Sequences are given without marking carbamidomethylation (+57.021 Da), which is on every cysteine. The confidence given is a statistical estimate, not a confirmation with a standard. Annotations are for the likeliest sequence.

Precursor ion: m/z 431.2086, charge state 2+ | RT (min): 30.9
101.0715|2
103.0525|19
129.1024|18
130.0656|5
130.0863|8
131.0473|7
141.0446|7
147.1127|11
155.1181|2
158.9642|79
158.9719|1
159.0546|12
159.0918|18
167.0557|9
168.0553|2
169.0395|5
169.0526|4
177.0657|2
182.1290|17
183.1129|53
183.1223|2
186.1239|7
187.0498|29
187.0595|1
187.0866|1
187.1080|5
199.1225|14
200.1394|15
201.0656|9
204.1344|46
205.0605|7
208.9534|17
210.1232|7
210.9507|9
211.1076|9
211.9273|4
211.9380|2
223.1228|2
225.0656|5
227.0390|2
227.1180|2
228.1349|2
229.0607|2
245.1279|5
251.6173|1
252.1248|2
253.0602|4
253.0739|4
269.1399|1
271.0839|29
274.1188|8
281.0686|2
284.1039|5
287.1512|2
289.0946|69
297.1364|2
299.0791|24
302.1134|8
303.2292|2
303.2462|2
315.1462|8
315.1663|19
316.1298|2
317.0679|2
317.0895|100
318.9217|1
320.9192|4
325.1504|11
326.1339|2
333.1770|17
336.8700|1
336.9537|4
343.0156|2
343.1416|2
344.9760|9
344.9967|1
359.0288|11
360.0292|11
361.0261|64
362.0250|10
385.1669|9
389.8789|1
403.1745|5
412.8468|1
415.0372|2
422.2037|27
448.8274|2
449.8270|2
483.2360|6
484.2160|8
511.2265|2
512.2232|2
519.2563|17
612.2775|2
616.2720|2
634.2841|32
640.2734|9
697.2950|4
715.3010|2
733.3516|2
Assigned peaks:
- y1 +K, 147.11
- y2 +G, 204.13
- y3 +E, 333.18
- y4 +W, 519.26
- y5 +D, 634.28
- y6 +V, 733.35
- b2 +QV, 228.13
- b6, 715.30
- y1-H2O, 129.10
- y1-NH3, 130.09
- y2-H2O, 186.12
- y2-NH3, 187.11
- y4-NH3(2+), 251.62
- y5-H2O, 616.27
- b2-H2O, 210.12
- b2-NH3, 211.11
- b3-H2O, 325.15
- b3-NH3, 326.13
- b4-H2O, 511.23
- b5-H2O, 640.27
- b6-H2O, 697.30
- a1, 101.07
- a2, 200.14
- a3, 315.17
- precursor-H2O(2+), 422.20
- imm. W, 159.09
Candidate: QVDWEGK
Estimated probability: 0.99
Elemental formula: C38H56N10O13
Calculated monoisotopic mass: 860.4028 Da
Matched intensity: 28%
Bonds covered: 6 of 6
Protein: Photosystem II assembly factor Ycf39 (ycf39, P74429)

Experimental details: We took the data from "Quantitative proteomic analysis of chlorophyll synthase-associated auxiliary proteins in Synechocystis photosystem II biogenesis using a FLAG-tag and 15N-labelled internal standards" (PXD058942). Species: Synechocystis sp. PCC 6803. Sample details: strain: FLAG-ChlG/ΔchlG/ΔhliC; genotype: FLAG-tagged ChlG, chlG deletion, hliC knockout; material: thylakoid membranes; treatment: high light (300 µmol photons m-2 s-1); time: 2 h high light; medium: BG11; extract: anti-FLAG pulldown of FLAG-ChlG complexes. The protein sample was treated with trypsin for digestion. Analysis was carried out on Q Exactive HF.